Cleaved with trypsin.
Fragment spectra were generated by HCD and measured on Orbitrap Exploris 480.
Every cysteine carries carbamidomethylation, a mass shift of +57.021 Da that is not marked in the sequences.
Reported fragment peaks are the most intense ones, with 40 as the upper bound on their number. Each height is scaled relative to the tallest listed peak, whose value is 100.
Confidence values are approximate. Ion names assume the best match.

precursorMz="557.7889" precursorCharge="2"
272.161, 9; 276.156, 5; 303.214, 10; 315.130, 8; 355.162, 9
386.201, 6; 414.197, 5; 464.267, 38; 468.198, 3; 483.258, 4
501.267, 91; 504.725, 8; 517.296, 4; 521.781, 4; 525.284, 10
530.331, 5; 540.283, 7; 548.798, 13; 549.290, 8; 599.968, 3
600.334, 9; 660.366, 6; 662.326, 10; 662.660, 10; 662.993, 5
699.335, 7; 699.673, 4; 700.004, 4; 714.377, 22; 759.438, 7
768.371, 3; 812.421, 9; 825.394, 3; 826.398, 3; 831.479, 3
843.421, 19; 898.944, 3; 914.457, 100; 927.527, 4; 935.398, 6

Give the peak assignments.
276.16 = y2 | 501.27 = y4 | 600.33 = y5 | 714.38 = y6 | 843.42 = y7 | 914.46 = y8 | 272.16 = b3 | 386.20 = y3-H2O | 483.26 = y4-H2O | 826.40 = y7-NH3 | 315.13 = internal AEN | 355.16 = internal PQE | 414.20 = internal VAEN

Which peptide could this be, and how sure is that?
TVAENVPQEK
ID confidence: high

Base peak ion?
m/z: 914.457 | Ion: y8 | Description: the last 8 residues (AENVPQEK), charge 1+